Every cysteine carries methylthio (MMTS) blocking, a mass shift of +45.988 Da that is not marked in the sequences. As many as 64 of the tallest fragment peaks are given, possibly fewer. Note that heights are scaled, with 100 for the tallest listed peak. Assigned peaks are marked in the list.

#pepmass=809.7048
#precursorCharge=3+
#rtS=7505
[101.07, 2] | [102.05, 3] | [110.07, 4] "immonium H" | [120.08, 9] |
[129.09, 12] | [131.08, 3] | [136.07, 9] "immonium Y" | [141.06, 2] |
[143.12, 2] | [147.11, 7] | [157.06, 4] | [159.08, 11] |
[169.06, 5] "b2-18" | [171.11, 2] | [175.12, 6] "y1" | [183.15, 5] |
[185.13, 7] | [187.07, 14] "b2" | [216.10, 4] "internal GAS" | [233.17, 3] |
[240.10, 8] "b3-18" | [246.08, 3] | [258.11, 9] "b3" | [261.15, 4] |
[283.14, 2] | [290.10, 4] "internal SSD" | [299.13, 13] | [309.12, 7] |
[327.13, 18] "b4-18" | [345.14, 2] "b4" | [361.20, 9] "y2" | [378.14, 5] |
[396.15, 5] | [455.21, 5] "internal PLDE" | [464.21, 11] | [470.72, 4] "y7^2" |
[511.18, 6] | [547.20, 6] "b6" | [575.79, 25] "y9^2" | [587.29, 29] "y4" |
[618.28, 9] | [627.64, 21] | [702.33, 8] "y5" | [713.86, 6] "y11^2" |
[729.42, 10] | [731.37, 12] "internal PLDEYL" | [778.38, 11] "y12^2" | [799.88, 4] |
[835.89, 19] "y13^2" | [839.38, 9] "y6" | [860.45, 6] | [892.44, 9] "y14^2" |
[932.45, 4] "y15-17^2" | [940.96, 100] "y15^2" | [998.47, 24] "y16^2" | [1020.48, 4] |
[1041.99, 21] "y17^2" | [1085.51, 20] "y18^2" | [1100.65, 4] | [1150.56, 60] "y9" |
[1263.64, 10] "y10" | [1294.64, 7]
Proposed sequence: EGASSDPLDEYLPITHDPEWR 0.99
Modified residues: none
Chemical formula: C107H155N27O38
Mass error: -4.1 ppm
Explained intensity: 71%
Bonds covered: 17 of 20
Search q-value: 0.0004
Observed mass: 2426.093 Da
Stretches of unproven order: E1-G2, P13-I14, P18-E19

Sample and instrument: Sample: Heligmosomoides polygyrus bakeri. The digestion used trypsin. Acquisition instrument: LTQ Orbitrap Elite.